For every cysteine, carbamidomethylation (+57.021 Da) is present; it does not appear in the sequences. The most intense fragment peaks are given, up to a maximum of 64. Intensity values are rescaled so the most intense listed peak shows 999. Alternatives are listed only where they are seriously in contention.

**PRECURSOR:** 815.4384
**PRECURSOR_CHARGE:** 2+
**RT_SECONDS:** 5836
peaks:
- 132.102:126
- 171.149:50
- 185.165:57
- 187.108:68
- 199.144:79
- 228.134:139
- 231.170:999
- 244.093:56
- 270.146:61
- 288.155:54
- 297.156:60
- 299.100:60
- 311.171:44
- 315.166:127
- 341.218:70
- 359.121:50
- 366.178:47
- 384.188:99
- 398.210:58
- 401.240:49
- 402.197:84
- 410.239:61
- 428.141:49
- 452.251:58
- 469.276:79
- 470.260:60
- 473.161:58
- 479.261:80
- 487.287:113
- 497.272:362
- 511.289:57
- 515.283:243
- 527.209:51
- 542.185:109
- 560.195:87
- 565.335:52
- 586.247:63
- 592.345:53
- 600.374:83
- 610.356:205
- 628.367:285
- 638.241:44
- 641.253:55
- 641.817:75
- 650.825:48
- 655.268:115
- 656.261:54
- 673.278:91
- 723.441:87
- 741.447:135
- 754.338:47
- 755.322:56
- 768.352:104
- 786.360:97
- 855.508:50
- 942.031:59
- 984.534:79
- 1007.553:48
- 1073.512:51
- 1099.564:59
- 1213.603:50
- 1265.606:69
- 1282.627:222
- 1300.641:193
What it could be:
1) AGVSSIILNEDNSVVL 99%
Molecular formula: C70H120N18O26
Calculated monoisotopic mass: 1628.8621 Da
Precursor error: +0.1 ppm
Share of listed intensity explained: 67%
Bond coverage: 12 of 15
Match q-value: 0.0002
Protein's organism: Homo sapiens
Measured neutral mass: 1628.862 Da
Residues whose order the peaks leave open: A1-V3, N9-E10
Peaks accounted for:
132.102  y1
231.170  y2
228.134  b3
315.166  b4
402.197  b5
515.283  b6
628.367  b7
741.447  b8
984.534  b10
1099.564  b11
1213.603  b12
1300.641  b13
297.156  b4-H2O
384.188  b5-H2O
497.272  b6-H2O
610.356  b7-H2O
723.441  b8-H2O
1282.627  b13-H2O
487.287  a6
600.374  a7
171.149  internal VV-CO
187.108  internal VS
199.144  internal VV
244.093  internal NE
270.146  internal SSI-H2O
288.155  internal SSI
341.218  internal ILN
359.121  internal NED
401.240  internal SSII
470.260  internal ILNE
473.161  internal NEDN

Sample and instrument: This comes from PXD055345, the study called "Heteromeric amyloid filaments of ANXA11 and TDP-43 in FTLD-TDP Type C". Origin (species): Homo sapiens. Sample conditions: material: prefrontal cortex, sarkosyl-insoluble filament extract; clinical group: FTLD-TDP type C; extract: sarkosyl-insoluble, chymotrypsin digest; fraction: 3. enzyme=chymotrypsin. Precursors were fragmented using HCD; instrument: Q Exactive Plus.